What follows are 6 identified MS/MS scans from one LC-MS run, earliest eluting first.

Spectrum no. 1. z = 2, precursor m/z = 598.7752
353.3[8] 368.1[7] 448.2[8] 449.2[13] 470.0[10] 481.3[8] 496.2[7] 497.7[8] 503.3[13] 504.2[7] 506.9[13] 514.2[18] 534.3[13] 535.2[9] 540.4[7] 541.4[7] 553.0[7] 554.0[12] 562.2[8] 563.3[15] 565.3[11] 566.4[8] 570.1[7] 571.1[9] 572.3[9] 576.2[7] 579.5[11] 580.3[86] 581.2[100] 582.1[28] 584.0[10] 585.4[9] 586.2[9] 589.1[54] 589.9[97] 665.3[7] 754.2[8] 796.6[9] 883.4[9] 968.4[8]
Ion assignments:
496.2: y4
497.7: y8-18^2
506.9: y8^2
563.3: y9^2
572.3: b5
589.9: p-18^2
754.2: y6
883.4: y7
Assignment: ALEEEETM(ox)TK
Reliability: fairly confident, 90%
Precursor error: +6.7 ppm
Bonds covered: 6 of 9
Source protein: 26S proteasome non-ATPase regulatory subunit 14 (CGI_10020335, K1QWX0)
Measured neutral mass: 1195.536 Da

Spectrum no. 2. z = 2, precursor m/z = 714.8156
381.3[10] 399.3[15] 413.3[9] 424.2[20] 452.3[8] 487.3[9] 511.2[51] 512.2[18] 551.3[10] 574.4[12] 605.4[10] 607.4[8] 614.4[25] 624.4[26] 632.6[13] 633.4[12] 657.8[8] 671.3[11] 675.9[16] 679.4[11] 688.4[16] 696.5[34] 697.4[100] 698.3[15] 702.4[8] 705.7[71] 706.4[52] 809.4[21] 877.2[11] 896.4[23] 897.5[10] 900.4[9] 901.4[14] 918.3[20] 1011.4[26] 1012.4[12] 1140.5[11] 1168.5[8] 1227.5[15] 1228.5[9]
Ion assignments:
424.2: y3
511.2: y4
512.2: y4 iso1
614.4: y11^2
624.4: y5
671.3: y12^2
705.7: p-18^2
809.4: y7
896.4: y8
897.5: y8 iso1
900.4: b9-18
901.4: b9-17
918.3: b9
1011.4: y9
1012.4: y9 iso1
1140.5: y10
1168.5: b11
1227.5: y11
1228.5: y11 iso1
Assignment: SNSEDSGQLSYNK
Reliability: confident, 99%
Precursor error: +0.1 ppm
Bonds covered: 10 of 12
Measured neutral mass: 1427.617 Da

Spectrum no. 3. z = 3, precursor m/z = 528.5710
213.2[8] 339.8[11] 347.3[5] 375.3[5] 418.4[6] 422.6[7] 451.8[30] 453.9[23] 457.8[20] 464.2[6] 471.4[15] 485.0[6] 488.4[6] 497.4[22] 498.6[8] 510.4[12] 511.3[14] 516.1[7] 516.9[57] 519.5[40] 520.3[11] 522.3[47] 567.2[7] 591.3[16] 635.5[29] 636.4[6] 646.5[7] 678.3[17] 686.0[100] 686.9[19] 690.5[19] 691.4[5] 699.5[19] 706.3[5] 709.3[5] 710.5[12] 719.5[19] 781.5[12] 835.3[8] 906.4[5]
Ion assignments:
339.8: y6^2
375.3: y7^2
418.4: b7^2
453.9: b8^2
488.4: b9-18^2
497.4: b9^2
516.9: b10-18^2
591.3: y5
678.3: y6
690.5: y12-18^2
699.5: y12^2
706.3: b6
710.5: b13-18^2
719.5: b13^2
835.3: b7
906.4: b8
Assignment: DADKFEEASGQMQK
Reliability: fairly confident, 90%
Precursor error: -1.4 ppm
Bonds covered: 6 of 13
Source protein: ATP-dependent DNA helicase II subunit 2 (CGI_10024074, K1Q7H0)
Measured neutral mass: 1582.691 Da

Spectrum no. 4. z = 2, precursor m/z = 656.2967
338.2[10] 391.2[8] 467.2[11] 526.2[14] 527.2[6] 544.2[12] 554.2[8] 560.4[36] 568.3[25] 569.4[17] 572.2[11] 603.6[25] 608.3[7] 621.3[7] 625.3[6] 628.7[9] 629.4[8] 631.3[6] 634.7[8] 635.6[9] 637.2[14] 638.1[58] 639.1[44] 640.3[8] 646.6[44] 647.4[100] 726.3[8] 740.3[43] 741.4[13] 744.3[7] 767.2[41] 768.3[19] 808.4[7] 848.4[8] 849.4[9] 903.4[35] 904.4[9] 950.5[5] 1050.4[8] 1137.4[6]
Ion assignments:
338.2: y2
391.2: b4-18
467.2: y3
526.2: y8^2
544.2: a5
554.2: b5-18
560.4: y9-18^2
568.3: y4
572.2: b5
621.3: y5-18
647.4: p-18^2
726.3: b7-18
740.3: y6
741.4: y6 iso1
744.3: b7
903.4: y7
904.4: y7 iso1
1050.4: y8
Assignment: SSSFYTATEYR
Reliability: confident, 99%
Precursor error: +0.7 ppm
Bonds covered: 6 of 10
Measured neutral mass: 1310.579 Da

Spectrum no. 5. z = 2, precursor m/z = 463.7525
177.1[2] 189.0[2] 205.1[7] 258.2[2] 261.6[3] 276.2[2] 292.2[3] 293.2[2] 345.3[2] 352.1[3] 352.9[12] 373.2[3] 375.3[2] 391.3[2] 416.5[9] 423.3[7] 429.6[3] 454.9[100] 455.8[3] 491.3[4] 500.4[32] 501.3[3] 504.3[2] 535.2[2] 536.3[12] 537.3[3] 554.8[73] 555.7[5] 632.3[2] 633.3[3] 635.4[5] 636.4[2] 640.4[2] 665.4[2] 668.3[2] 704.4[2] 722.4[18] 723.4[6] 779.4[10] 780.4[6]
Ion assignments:
276.2: y2
292.2: b2
423.3: y3
454.9: p-18^2
504.3: b4
536.3: y4
537.3: y4 iso1
633.3: b5-18
635.4: y5
636.4: y5 iso1
780.4: b6
Assignment: YQVLFEK
Reliability: confident, 98%
Precursor error: -0.5 ppm
Bonds covered: 5 of 6
Measured neutral mass: 925.490 Da

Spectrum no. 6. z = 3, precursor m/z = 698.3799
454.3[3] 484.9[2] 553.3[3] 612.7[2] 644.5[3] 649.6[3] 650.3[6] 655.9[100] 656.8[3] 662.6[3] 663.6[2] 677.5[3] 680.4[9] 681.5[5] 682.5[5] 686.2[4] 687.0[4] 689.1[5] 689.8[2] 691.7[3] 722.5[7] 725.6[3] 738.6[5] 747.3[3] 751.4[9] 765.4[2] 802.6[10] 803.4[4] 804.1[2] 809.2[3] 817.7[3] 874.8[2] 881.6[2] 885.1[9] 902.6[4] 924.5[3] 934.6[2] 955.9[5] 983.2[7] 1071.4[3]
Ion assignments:
484.9: y9^2
644.5: y6
655.9: y17^3
725.6: b13^2
885.1: y15^2
934.6: y16^2
983.2: y17^2
Assignment: GAPVYLEEHEPNIIASLLK
Reliability: fairly confident, 90%
Precursor error: -1.2 ppm
Bonds covered: 5 of 18
Source protein: Rho-GAP domain-containing protein (A0A8W8NJ77)
Measured neutral mass: 2092.118 Da

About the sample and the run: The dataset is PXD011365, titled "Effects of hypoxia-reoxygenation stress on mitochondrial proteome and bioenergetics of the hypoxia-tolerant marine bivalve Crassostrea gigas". Species sampled: Magallana gigas. Sample conditions: material: gill mitochondria; extract: phosphoprotein-enriched mitochondrial proteins. The digesting enzyme was trypsin. Spectra were acquired by CID fragmentation. Fragments were measured at unit resolution, so match them within 0.5 m/z.